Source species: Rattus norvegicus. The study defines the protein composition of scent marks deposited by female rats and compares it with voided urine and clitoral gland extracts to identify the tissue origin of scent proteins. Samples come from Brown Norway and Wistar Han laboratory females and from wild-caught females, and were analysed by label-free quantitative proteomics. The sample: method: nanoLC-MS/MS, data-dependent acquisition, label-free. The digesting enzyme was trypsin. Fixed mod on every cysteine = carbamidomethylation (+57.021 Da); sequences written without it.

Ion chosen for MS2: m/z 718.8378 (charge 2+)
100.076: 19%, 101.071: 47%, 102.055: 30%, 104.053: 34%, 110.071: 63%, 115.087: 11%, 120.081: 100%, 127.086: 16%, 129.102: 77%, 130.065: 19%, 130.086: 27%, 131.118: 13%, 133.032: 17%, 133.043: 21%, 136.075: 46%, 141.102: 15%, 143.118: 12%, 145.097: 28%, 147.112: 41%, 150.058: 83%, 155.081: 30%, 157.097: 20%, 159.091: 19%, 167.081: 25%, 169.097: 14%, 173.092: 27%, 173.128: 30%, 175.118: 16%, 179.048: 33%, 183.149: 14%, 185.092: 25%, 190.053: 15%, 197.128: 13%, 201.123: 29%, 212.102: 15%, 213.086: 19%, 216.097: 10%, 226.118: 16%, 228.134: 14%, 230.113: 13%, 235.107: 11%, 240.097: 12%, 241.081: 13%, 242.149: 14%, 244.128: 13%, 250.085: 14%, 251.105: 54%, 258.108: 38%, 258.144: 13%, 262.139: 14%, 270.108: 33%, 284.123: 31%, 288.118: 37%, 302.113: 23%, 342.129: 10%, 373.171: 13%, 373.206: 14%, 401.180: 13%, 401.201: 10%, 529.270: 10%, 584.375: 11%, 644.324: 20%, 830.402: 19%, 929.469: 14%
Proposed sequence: ATDLKDWVQETM
Confidence: 0.99
Other possibilities: none in contention
Modified residues: none
Elemental formula: C62H97N15O22S
Calculated mass: 1435.6653 Da
Precursor error: -3.0 ppm
Explained intensity: 33%
Backbone bonds with an ion: 9 of 11
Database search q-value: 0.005
Organism: Rattus norvegicus
Measured neutral mass: 1435.661 Da
Specificity: one end was not made by the enzyme
Fragment ions:
mz,ion
101.07,imm(Q)
102.06,imm(E)
104.05,imm(M)
145.10,a2
150.06,y1
155.08,b2-H2O
159.09,imm(W)
173.09,b2
251.11,y2
270.11,b3-H2O
288.12,b3
373.21,a4
401.18,DWV internal
401.20,b4
529.27,b9++
644.32,b6
830.40,b7
929.47,b8